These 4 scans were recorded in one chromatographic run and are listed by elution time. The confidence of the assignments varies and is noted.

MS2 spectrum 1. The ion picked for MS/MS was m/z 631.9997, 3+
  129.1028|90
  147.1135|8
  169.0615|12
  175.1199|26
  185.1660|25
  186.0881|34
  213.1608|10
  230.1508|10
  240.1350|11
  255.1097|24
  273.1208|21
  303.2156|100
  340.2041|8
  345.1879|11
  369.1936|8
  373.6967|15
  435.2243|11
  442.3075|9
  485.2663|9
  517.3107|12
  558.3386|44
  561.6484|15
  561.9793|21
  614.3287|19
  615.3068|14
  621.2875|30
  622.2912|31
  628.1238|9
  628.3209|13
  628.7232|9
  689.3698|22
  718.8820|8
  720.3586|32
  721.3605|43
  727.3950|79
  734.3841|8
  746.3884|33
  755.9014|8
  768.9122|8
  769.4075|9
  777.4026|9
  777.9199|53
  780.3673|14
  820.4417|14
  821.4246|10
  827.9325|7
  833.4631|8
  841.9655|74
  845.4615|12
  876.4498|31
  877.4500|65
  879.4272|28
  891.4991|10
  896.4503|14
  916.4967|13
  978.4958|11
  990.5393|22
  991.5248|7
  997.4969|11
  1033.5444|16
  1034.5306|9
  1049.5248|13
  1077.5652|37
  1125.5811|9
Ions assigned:
129.1028,y1-18
147.1135,y1
240.1350,b2
345.1879,y6^2
373.6967,y7^2
689.3698,y6
746.3884,y7
827.9325,y16^2
845.4615,y8
879.4272,b8
916.4967,y9
978.4958,b9
1049.5248,b10
Possible peptides: {"[-18.0106]-EKPQEGEVVAVGPGKMEK": "less likely"}

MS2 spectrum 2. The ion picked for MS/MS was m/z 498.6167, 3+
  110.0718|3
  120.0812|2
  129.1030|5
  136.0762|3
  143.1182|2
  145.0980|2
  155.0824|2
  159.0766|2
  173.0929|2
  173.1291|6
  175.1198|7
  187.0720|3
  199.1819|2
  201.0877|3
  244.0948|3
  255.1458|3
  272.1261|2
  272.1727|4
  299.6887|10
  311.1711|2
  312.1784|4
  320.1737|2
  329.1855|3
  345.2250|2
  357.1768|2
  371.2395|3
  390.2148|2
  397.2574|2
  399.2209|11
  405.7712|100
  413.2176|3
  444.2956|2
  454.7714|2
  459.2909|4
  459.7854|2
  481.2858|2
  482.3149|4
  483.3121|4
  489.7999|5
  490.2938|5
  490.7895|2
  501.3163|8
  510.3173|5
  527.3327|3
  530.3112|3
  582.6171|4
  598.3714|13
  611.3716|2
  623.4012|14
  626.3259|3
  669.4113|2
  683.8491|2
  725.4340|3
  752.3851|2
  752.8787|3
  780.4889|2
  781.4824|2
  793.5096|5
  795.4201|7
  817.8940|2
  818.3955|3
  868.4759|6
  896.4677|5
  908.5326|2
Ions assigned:
136.0762,imm Y
175.1198,y1
299.6887,y6^2
320.1737,b2
345.2250,y3
413.2176,b7^2
444.2956,y4
501.3163,y5
530.3112,b4
598.3714,y6
669.4113,y7
868.4759,a8
896.4677,b8
Possible peptides: {"YRPIES[-18.0106]PAPGVVAR": "about even", "YRPIE[-18.0106]SPAPGVVAR": "about even"}
The site of the modification is ambiguous.

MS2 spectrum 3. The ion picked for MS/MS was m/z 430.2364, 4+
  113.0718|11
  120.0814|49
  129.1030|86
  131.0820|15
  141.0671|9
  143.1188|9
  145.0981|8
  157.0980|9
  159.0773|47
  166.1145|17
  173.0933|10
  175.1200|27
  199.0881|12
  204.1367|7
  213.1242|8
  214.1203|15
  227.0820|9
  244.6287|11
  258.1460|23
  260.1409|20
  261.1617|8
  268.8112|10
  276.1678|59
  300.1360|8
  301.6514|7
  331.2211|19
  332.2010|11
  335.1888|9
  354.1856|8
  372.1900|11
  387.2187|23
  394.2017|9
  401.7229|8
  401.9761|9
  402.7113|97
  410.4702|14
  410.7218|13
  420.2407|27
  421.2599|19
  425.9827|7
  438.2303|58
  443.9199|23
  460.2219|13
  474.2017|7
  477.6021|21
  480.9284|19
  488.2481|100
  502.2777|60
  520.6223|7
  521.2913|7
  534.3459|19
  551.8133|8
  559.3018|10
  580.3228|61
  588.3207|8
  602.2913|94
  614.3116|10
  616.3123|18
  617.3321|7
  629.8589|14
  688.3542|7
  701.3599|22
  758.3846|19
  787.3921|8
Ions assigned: nothing assigned
Possible peptides: not identified

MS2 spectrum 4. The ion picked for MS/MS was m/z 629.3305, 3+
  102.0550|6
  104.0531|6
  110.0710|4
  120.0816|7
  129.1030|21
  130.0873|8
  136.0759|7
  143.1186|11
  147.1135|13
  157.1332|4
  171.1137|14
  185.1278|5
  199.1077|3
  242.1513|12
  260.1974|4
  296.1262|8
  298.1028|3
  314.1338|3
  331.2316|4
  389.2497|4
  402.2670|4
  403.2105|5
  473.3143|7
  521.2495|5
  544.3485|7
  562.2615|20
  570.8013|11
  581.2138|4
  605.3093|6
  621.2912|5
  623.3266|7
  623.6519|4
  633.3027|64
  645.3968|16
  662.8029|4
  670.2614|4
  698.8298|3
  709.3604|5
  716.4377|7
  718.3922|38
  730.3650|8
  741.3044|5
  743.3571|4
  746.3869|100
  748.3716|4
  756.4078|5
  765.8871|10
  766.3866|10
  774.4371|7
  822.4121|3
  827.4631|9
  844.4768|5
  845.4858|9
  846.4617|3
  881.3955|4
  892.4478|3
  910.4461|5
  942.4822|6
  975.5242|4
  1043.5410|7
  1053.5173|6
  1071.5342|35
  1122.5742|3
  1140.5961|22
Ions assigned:
102.0550,imm E
120.0816,imm F
129.1030,y1-18
130.0873,y1-17
147.1135,y1
157.1332,int. AL-28
171.1137,int. PT-28
185.1278,int. AL
199.1077,int. PT
260.1974,y2
296.1262,int. PTD[-18.0106]
298.1028,int. D[-18.0106]AE
331.2316,y3
402.2670,y4
473.3143,y5
521.2495,b9^2
544.3485,y6
562.2615,b4
570.8013,y12^2
605.3093,a5
621.2912,b11^2
623.3266,precursor-18^3
623.6519,precursor-17^3
633.3027,b5
645.3968,y7
698.8298,b13-17^2
718.3922,a6
746.3869,b6
774.4371,y8
827.4631,y9-18
845.4858,y9
942.4822,y10
1043.5410,y11
1122.5742,y12-18
1140.5961,y12
Possible peptides: {"RFEEALPTD[-18.0106]AETAAAALK": "about even", "RFEEALPT[-18.0106]DAETAAAALK": "less likely"}
The site of the modification is ambiguous.

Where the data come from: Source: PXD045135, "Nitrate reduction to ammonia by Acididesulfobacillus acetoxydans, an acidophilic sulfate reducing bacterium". The sample originates from Acididesulfobacillus acetoxydans. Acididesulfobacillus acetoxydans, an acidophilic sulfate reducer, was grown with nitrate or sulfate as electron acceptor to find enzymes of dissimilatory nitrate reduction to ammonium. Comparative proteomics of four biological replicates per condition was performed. The sample: strain: DSM 29876; material: cells; medium: anoxic basal medium with glycerol and yeast extract; time: mid-exponential phase; treatment: sulfate as electron acceptor (20 mM sulfate). Cleaved with trypsin. The mass spectrometer used was Orbitrap Exploris 480, with HCD as the fragmentation method.